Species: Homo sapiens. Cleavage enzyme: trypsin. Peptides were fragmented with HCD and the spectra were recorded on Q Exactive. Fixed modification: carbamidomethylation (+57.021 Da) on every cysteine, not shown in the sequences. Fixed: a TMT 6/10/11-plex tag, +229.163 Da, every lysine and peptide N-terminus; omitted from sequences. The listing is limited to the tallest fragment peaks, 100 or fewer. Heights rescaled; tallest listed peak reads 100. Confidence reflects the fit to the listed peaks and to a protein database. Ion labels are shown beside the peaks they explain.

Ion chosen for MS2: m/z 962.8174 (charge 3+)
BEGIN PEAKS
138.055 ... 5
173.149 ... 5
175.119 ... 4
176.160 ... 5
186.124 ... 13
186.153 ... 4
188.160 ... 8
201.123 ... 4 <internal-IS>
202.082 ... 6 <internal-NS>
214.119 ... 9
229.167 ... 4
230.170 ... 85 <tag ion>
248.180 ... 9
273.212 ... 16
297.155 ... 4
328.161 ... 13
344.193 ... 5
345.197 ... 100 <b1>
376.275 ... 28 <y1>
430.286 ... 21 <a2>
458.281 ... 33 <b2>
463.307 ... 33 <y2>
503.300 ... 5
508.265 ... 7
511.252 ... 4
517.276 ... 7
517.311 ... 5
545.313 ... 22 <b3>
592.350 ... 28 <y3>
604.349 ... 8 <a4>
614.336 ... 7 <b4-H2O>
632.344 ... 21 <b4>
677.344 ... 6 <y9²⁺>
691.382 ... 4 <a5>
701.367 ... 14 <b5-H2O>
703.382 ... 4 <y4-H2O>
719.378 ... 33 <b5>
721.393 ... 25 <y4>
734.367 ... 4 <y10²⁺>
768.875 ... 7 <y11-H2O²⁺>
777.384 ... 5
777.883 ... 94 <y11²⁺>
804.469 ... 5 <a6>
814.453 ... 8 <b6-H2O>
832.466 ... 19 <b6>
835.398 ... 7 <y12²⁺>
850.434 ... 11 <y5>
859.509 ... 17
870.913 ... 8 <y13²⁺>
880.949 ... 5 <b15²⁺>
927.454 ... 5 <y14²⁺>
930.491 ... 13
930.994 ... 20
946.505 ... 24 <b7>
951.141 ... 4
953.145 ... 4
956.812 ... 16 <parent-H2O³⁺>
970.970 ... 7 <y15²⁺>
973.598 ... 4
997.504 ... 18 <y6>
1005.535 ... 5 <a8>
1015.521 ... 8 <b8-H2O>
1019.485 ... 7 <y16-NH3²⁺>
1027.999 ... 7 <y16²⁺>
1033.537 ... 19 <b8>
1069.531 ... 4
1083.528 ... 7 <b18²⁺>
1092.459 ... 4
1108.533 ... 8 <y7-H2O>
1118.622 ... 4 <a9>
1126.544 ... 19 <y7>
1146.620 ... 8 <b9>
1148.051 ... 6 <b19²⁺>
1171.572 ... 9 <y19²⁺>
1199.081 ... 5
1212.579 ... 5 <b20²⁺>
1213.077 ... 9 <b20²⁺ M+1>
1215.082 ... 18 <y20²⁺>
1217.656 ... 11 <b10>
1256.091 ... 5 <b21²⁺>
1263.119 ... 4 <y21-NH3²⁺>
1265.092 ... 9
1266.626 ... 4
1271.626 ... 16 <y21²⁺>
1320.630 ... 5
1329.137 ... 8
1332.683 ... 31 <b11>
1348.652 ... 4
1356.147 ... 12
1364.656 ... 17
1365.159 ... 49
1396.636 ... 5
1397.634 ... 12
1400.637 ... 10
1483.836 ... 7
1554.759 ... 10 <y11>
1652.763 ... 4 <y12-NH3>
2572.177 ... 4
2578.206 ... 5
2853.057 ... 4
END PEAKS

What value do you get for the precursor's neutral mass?
(m/z − 1.00728) × 3 = 2885.430 Da.

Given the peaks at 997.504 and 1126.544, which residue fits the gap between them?
The difference is 129.040, which corresponds to glutamate (E), residue mass 129.043.

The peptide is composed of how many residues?
Number of residues: 22.

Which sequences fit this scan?
1. DISSSLNSLADSNAREFEEESK: firm

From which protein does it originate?
Metastasis-associated protein MTA2 (MTA2, O94776), residues 50 to 71.

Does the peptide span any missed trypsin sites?
The missed-cleavage count is 1, with no cut after R15.